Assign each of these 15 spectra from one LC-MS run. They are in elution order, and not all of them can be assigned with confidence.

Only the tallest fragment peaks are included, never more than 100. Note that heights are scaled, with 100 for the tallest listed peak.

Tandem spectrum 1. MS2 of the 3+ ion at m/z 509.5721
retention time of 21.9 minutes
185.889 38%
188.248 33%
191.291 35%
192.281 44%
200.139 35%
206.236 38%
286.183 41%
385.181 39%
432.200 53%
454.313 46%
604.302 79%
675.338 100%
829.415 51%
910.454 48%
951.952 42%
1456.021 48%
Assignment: TLREVDDEHC(cam)PR
Estimated probability: 45%
Fragment annotation:
432.200 y3+
829.415 b7+

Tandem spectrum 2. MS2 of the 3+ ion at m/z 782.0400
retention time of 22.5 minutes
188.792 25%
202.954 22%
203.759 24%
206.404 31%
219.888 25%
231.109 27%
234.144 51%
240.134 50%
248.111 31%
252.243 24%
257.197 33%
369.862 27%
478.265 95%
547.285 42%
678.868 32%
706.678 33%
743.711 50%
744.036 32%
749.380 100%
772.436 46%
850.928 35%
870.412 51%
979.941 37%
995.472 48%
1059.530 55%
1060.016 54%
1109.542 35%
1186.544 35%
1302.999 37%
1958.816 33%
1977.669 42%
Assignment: no confident match

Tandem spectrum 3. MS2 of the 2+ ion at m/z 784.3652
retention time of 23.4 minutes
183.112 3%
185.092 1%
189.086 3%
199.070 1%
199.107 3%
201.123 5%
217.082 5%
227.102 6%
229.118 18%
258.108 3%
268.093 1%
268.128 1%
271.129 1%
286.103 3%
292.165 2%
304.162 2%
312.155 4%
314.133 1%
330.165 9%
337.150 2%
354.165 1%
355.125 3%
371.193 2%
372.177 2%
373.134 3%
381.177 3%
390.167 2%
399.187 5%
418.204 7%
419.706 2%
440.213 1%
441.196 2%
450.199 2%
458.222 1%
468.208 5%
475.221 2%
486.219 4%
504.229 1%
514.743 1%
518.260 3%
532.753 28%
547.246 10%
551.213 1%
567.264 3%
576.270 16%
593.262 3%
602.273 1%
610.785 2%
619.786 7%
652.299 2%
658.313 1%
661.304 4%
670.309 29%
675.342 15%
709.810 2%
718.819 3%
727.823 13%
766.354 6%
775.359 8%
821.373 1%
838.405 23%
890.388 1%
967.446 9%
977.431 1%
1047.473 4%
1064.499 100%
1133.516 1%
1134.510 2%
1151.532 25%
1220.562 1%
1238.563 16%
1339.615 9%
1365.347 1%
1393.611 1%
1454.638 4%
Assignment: none found

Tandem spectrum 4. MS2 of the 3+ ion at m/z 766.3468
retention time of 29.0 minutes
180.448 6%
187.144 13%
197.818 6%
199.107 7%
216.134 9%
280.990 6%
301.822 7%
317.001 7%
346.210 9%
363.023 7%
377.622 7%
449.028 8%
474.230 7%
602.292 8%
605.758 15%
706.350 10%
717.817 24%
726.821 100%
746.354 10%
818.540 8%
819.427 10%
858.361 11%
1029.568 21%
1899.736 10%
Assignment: YSDGGGSAGNSDEAPLLSDGSGKR
Estimated probability: 60%
Fragment annotation:
602.292 y6-NH3+
706.350 y7+
819.427 y8+
1029.568 y10+

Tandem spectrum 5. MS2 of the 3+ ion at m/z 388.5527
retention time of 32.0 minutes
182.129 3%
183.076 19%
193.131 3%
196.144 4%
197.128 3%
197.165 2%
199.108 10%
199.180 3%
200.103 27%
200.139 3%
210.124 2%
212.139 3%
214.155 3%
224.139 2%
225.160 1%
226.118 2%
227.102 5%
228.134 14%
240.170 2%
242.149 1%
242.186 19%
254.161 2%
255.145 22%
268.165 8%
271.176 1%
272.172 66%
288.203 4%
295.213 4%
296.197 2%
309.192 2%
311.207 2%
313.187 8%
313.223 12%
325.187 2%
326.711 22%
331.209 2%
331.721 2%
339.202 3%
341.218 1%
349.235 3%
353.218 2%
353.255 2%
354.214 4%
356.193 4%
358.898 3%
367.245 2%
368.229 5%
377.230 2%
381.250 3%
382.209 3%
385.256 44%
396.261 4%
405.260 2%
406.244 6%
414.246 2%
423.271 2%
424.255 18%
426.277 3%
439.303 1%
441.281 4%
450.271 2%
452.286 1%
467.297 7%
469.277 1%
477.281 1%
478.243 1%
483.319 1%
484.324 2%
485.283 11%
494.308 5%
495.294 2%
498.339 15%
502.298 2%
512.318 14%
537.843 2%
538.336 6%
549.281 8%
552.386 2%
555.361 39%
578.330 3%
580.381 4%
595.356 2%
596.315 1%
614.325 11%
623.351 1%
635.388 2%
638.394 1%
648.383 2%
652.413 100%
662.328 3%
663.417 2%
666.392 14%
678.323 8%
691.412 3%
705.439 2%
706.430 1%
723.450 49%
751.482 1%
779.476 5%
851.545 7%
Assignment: unidentified
Part of the spectrum fits: AQLKAPGILPR (3+), giving b2+ 200.103, y2+ 272.172, b3+ 313.187, y3+ 385.256, b4+ 441.281, y4+ 498.339, b5+ 512.318, y5+ 555.361, y6+ 652.413, b7+ 666.392, y7+ 723.450, b8+ 779.476, y8+ 851.545

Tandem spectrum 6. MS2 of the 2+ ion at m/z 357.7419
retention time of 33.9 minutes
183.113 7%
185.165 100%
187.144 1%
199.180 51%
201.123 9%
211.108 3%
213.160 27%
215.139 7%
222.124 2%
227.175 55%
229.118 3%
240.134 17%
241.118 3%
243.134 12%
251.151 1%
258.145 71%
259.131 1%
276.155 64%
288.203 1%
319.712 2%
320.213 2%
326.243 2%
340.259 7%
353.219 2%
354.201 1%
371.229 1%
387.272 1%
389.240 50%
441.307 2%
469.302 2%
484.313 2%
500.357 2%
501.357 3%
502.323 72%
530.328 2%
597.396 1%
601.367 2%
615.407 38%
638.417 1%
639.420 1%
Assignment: no peptide assigned

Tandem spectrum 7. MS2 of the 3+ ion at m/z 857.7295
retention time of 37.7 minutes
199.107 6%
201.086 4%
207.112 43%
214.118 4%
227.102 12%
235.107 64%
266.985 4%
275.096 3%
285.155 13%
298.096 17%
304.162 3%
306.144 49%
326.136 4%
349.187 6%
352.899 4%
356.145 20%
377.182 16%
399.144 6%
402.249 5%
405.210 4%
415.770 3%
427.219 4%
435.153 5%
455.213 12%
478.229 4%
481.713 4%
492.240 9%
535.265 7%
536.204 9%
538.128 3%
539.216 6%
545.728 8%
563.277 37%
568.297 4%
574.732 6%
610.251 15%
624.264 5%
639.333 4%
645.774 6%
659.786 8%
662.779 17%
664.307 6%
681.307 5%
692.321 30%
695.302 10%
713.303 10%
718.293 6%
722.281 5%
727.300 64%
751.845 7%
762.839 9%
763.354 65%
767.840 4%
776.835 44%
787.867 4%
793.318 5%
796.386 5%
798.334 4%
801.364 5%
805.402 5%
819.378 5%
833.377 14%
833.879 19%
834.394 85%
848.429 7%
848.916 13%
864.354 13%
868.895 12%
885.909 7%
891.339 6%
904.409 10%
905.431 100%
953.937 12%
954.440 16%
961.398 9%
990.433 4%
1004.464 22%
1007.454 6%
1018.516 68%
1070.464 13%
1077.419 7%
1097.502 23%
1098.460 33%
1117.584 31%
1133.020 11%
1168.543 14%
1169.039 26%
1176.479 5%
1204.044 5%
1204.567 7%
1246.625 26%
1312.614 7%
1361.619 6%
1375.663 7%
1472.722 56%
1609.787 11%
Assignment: unidentified

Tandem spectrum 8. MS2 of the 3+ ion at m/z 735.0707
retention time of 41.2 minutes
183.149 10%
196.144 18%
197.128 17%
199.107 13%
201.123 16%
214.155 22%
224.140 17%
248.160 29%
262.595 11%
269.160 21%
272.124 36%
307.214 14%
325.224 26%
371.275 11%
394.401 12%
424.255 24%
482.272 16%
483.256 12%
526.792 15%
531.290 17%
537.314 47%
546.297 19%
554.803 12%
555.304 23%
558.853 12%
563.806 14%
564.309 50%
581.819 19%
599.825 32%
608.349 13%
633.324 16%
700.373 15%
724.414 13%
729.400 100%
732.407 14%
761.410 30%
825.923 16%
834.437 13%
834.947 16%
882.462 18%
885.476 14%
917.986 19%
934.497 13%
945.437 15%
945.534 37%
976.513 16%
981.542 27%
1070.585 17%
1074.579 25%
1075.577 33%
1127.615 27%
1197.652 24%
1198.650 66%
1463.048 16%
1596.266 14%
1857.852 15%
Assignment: QLKAIEAFEVEAIKNAEATK
Estimated probability: 90%
Modifications: none; Precursor error: +0.3 ppm; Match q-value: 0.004; Protein's organism: Chaetomium thermophilum
Fragment annotation:
214.155 a2+
224.140 b2-H2O+
248.160 y2+
272.124 int AEA
424.255 b4-NH3+
633.324 y6+
729.400 precursor-NH3+++
761.410 y7+
834.437 b15-NH3++
934.497 b17-NH3++
945.534 y9+
981.542 y18++
1074.579 y10+
1075.577 y10+ isotope

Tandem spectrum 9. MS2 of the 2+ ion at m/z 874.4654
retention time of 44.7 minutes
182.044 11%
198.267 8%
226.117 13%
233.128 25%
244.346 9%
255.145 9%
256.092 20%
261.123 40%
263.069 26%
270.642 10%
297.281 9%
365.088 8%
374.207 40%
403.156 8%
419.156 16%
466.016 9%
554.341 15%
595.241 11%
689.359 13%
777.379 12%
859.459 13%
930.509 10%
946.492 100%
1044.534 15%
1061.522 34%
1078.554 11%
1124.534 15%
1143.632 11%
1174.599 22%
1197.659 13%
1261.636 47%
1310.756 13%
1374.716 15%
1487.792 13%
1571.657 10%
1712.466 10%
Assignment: unassigned

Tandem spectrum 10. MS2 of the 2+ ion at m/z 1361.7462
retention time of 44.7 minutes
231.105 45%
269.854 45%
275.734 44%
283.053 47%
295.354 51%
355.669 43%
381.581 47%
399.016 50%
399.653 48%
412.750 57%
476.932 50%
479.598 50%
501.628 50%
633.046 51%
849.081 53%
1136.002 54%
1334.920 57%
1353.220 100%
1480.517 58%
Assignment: no confident match

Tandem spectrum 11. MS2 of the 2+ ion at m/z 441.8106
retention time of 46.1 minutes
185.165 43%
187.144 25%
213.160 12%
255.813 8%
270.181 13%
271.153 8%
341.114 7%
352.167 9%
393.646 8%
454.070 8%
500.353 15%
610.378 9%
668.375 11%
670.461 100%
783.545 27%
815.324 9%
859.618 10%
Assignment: no confident match

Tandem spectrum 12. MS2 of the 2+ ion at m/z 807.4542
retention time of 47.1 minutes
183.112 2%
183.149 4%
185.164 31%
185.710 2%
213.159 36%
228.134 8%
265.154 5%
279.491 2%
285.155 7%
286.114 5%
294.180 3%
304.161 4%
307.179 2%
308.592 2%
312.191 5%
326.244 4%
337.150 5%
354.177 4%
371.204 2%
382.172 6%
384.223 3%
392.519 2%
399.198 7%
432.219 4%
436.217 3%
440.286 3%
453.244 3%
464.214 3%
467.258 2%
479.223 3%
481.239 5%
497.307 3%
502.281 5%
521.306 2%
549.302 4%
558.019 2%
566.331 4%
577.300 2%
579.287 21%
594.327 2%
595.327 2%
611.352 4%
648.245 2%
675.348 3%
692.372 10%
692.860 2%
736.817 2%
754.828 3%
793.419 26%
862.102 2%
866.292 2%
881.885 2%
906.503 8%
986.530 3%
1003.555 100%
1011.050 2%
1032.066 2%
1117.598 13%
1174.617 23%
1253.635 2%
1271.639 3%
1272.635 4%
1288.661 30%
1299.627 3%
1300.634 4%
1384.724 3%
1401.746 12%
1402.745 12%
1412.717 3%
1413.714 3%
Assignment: no confident match

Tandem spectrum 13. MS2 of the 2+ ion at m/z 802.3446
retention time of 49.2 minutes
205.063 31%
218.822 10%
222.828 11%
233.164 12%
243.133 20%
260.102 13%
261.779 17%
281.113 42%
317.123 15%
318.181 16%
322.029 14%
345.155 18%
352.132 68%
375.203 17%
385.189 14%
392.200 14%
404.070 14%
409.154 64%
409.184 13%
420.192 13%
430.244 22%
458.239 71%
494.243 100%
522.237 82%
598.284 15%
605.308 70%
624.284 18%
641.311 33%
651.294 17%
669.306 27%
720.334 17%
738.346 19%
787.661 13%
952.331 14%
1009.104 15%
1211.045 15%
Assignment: unknown

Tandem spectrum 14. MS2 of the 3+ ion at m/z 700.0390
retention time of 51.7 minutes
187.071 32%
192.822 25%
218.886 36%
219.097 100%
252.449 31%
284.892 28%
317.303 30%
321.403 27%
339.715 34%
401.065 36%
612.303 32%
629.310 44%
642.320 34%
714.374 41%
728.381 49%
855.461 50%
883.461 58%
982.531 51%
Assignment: LSGEELVVEGLREGIQVAAE
Estimated probability: 60%
Fragment annotation:
219.097 y2+
629.310 b6+
728.381 b7+
855.461 b16++

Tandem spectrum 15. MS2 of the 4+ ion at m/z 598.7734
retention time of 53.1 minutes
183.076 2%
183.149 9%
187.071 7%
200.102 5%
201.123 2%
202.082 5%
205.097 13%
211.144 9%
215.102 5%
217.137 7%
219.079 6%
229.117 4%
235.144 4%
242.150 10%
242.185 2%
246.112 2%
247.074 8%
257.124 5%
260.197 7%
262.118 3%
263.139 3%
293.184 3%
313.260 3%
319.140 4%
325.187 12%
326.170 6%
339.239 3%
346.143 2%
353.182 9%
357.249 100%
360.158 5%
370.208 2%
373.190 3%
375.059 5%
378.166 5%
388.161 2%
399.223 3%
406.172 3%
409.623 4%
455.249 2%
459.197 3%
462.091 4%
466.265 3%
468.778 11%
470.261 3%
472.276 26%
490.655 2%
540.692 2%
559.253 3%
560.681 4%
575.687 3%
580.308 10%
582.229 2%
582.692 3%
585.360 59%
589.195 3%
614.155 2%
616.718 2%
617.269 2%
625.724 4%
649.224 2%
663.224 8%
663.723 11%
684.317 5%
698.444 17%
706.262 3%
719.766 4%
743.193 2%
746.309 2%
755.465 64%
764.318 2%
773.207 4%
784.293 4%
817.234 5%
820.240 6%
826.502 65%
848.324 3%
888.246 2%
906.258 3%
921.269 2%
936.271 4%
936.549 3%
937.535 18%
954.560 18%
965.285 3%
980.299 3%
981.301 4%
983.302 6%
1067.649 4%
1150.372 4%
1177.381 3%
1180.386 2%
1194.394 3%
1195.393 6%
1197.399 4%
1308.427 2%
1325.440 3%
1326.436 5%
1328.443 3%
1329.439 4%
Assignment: unknown

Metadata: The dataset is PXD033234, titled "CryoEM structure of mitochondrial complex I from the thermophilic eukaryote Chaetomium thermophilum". The sample was prepared from Thermochaetoides thermophila. The sample: material: purified mitochondrial complex I. Cleaved with trypsin. Instrument used: Orbitrap Fusion Lumos. Fragmentation used: HCD.